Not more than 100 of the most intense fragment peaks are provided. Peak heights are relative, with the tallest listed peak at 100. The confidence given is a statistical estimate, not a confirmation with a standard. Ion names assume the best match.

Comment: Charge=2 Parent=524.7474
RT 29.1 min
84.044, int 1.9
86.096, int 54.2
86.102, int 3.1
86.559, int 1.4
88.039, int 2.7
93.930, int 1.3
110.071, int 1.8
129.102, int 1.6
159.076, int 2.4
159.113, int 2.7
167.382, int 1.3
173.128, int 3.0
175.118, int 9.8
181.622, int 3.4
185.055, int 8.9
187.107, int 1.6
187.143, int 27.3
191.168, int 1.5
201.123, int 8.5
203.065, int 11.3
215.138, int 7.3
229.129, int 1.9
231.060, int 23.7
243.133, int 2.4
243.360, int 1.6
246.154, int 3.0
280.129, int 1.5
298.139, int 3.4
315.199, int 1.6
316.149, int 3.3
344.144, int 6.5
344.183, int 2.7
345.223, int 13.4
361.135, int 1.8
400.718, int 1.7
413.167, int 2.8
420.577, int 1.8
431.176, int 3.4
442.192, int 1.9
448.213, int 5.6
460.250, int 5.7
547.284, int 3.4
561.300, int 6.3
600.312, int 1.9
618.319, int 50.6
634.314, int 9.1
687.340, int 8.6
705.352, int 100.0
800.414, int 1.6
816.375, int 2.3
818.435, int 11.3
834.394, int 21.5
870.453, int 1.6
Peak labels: imm. L/I (86.10), a(1) (88.04), int GT (159.08), int LS-CO (173.13), y(1) (175.12), int LS (201.12), a(2) (203.07), y(2)-NH3 (229.13), b(2) (231.06), y(2) (246.15), a(3) (316.15), b(3) (344.14), y(3) (345.22), int SGTD (361.14), y(8)-H2O 2+ (400.72), b(4)-H2O (413.17), b(4) (431.18), y(4) (460.25), y(5) (561.30), y(6)-H2O (600.31), y(6) (618.32), y(7)-H2O (687.34), y(7) (705.35), y(8) (818.44)
Ranking:
1. DDLSGTDVAR (confidence 99%)
Modified residues: none
Molecular formula: C41H69N13O19
Calculated monoisotopic mass: 1047.4833 Da
Precursor mass error: -2.9 ppm
Cleavages seen: 8 of 9
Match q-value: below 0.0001
Stretches of unproven order: none

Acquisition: Organism: Arabidopsis thaliana. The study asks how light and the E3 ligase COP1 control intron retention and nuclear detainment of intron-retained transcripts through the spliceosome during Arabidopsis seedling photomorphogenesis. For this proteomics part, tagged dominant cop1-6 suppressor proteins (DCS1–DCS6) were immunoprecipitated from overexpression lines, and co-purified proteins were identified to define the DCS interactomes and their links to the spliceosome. Conditions of this sample: genotype: DCS1 overexpression (YFP tag); treatment: immunoprecipitation bait DCS1 (YFP tag). Digestion protease: trypsin. Instrument: Orbitrap Fusion; fragmentation: HCD.